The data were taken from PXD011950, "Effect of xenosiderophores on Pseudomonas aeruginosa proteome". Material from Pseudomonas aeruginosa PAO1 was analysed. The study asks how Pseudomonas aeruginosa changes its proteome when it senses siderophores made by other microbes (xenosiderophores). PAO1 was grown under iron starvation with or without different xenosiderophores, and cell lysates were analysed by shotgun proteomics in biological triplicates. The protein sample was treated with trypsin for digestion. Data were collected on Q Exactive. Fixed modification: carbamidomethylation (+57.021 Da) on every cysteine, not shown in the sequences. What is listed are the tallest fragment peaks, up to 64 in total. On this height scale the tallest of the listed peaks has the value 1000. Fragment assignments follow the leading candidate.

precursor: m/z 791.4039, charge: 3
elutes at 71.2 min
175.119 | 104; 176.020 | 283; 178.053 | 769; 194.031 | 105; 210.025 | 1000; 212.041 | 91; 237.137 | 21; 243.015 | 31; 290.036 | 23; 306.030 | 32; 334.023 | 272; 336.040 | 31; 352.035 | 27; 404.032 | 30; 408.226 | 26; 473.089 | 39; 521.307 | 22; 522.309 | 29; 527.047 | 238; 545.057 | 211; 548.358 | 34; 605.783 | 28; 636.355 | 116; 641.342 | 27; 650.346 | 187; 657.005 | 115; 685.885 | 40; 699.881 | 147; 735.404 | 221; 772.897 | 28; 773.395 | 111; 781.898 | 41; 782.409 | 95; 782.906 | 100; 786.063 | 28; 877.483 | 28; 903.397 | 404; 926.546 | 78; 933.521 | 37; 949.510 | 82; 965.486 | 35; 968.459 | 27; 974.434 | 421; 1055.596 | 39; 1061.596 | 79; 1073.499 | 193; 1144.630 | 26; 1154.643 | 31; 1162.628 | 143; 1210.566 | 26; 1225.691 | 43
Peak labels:
- 175.12: y1 +R
- 903.40: y7
- 974.43: y8 +A
- 1073.50: y9 +V
- 1210.57: y10 +H
- 605.78: y10^2
- 933.52: b10
- 1061.60: b11 +Q
- 1162.63: b12 +T
- 650.35: b13^2 +H
- 699.88: b14^2 +V
- 735.40: b15^2 +A
- 1144.63: b12-H2O
- 641.34: b13-H2O^2
ID: ALPRPQAAAGQTHVAPQNEMER [probable]
Elemental formula: C99H162N34O32S
Backbone bonds with an ion: 7 of 21
Source protein: Probable non-ribosomal peptide synthetase (PA2402, Q9I179)
Residues: 3524-3545
Observed mass: 2371.190 Da
Stretches of unproven order: A1-G10, P16-E21